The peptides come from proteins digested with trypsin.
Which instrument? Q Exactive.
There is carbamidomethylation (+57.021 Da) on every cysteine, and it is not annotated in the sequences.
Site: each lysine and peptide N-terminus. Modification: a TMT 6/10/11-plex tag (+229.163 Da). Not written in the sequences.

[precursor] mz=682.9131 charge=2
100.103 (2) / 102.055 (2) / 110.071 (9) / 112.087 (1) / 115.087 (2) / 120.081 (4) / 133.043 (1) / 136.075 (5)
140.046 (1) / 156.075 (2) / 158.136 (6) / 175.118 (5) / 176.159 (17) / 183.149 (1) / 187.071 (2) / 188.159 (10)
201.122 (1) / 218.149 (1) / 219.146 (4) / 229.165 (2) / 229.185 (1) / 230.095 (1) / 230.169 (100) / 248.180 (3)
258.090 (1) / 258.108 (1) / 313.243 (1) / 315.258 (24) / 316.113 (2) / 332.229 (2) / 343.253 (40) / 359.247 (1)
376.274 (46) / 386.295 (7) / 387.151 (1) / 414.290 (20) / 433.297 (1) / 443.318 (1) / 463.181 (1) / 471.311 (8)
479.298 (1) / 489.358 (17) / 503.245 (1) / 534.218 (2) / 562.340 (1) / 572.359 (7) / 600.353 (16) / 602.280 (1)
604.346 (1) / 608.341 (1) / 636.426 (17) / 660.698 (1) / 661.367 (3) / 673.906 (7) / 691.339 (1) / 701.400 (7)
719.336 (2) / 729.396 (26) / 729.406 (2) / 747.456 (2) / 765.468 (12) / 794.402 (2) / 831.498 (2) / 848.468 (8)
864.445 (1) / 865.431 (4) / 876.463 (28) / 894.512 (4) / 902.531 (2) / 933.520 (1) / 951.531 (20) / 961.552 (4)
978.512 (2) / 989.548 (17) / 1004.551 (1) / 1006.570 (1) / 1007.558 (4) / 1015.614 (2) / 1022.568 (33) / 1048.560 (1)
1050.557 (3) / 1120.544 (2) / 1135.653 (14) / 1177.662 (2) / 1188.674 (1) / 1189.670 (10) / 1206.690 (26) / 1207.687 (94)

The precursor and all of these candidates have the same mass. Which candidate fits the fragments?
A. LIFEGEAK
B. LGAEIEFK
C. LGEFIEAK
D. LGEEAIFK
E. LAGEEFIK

LAGEEFIK, choice E.

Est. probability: 99%
What each peak is: [(102.055, "imm. E"), (120.081, "imm. F"), (187.071, "internal GE"), (230.169, "tag ion"), (258.108, "internal AGE"), (315.258, "a1"), (316.113, "internal GEE"), (343.253, "b1"), (359.247, "y1-NH3"), (376.274, "y1"), (386.295, "a2"), (387.151, "internal AGEE"), (414.290, "b2"), (443.318, "a3"), (463.181, "internal GEEF"), (471.311, "b3"), (489.358, "y2"), (572.359, "a4"), (600.353, "b4"), (636.426, "y3"), (673.906, "parent-H2O^2"), (701.400, "a5"), (729.396, "b5"), (747.456, "y4-H2O"), (765.468, "y4"), (848.468, "a6"), (876.463, "b6"), (894.512, "y5"), (933.520, "y6-H2O"), (951.531, "y6"), (961.552, "a7"), (989.548, "b7"), (1004.551, "y7-H2O"), (1022.568, "y7")]